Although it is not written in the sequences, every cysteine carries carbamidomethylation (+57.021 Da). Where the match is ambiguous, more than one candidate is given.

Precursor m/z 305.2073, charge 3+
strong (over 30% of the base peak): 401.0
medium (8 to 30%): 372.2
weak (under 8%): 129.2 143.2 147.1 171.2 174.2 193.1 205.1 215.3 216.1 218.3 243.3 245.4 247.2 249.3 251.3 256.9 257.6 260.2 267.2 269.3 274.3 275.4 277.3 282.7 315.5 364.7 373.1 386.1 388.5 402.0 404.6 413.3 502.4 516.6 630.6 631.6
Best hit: IGLEIIKK
Match confidence: 0.99
PTMs: none; Molecular formula: C43H80N10O11; Precursor error: -0.8 ppm; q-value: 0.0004; Observed mass: 912.600 Da; Order taken from the database: I6-K8
Matched peaks: y1-H2O 129.2 | a2 143.2 | b2 171.2 | y4++ 251.3 | y6++ 372.2 | y3 388.5 | y7++ 401.0 | b4 413.3 | y5 630.6

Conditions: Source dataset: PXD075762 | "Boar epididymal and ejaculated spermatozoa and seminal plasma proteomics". Taxon: Sus scrofa domesticus. The study characterises the proteomes of boar epididymal spermatozoa, ejaculated spermatozoa and seminal plasma to identify seminal plasma proteins bound to ejaculated sperm. Pooled samples from several boars were separated by SDS-PAGE into 20 gel bands each, and each band was analysed by nanoLC-MS/MS, in technical triplicate for the sperm samples. Sample conditions: strain: Pietrain; material: epididymal spermatozoa; health: mature fertile; fraction: gel band 17; extract: SDS extraction, SDS-PAGE in-gel tryptic digest. Protease for the digest: trypsin. For these measurements the instrument was LTQ Orbitrap Velos and fragmentation was done by CID. Fragment tolerance: 0.5 m/z.